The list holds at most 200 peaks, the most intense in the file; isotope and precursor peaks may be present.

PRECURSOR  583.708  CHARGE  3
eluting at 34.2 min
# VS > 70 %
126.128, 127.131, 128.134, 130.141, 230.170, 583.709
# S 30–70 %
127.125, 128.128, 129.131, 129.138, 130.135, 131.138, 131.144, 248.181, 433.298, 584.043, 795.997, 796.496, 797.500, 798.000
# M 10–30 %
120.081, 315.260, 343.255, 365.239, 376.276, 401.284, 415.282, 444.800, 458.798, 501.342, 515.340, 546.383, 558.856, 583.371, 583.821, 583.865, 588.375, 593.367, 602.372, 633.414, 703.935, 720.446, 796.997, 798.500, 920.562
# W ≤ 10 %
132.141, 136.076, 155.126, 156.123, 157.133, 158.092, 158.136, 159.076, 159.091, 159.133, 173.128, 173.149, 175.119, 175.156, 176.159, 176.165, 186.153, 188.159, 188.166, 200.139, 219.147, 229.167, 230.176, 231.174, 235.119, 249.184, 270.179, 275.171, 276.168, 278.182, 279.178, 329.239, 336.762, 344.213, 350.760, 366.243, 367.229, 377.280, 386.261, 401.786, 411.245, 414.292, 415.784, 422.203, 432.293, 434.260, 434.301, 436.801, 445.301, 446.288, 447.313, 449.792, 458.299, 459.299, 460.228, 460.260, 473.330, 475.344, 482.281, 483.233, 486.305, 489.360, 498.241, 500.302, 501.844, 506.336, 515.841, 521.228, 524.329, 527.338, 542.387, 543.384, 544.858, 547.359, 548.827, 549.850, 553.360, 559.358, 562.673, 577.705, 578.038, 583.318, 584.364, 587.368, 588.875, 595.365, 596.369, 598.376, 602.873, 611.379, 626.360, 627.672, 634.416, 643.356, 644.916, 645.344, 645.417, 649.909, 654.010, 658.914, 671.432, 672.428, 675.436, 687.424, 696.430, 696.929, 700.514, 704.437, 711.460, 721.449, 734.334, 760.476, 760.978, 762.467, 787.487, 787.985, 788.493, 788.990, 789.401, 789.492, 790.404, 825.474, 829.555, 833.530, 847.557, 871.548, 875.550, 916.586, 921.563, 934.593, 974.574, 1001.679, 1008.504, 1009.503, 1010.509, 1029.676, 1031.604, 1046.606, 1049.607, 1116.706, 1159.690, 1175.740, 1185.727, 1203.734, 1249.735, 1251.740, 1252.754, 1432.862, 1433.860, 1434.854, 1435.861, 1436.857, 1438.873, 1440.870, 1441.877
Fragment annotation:
126.13,reporter ion
127.13,reporter ion
127.13,reporter ion
128.13,reporter ion
128.13,reporter ion
129.13,reporter ion
129.14,reporter ion
130.14,reporter ion
130.14,reporter ion
131.14,reporter ion
131.14,reporter ion
132.14,reporter ion iso1
230.17,cleaved tag
231.17,cleaved tag iso1
315.26,a(1)
343.26,b(1)
350.76,b(2)²⁺
376.28,y(1)
377.28,y(1) iso1
415.28,b(3)²⁺
415.78,b(3)²⁺ iso1
433.30,y(2)
434.30,y(2) iso1
449.79,b(4)-H2O²⁺
458.80,b(4)²⁺
459.30,b(4)²⁺ iso1
506.34,b(5)-H2O²⁺
515.34,b(5)²⁺
515.84,b(5)²⁺ iso1
546.38,y(3)
549.85,b(6)-H2O²⁺
558.86,b(6)²⁺
559.36,b(6)²⁺ iso1
577.71,prec-H2O³⁺
578.04,prec-H2O³⁺ iso1
583.71,prec³⁺
584.04,prec³⁺ iso1
593.37,b(7)-H2O²⁺
602.37,b(7)²⁺
602.87,b(7)²⁺ iso1
633.41,y(4)
634.42,y(4) iso1
649.91,b(8)-H2O²⁺
658.91,b(8)²⁺
687.42,b(9)²⁺
700.51,b(2)
703.94,y(9)²⁺
704.44,y(9)²⁺ iso1
720.45,y(5)
721.45,y(5) iso1
829.56,b(3)
833.53,y(6)
916.59,b(4)
920.56,y(7)
921.56,y(7) iso1
1001.68,a(5)
1029.68,b(5)
1031.60,y(8)-H2O
1049.61,y(8)
1116.71,b(6)
1175.74,a(7)
1185.73,b(7)-H2O
1203.73,b(7)
Rank 1: (+229.16)-IK(+229.16)ESLSSIGK(+229.16)
Confidence: confident
PTMs: a TMT 6/10/11-plex tag on the N-terminus, a TMT 6/10/11-plex tag on K2 and a TMT 6/10/11-plex tag on K10; Monoisotopic mass: 1748.1016 Da; Cleavages seen: 9 of 9; Protein match: Protein FAM136A (Fam136a, B0BN94); Protein positions: 129-138; Organism: Rattus norvegicus; Order not fixed by the main ion series: none

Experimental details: organism=Rattus norvegicus. Sample conditions: material: whole brain. The digesting enzyme was trypsin. The spectra come from Orbitrap Fusion, and fragmentation was by HCD.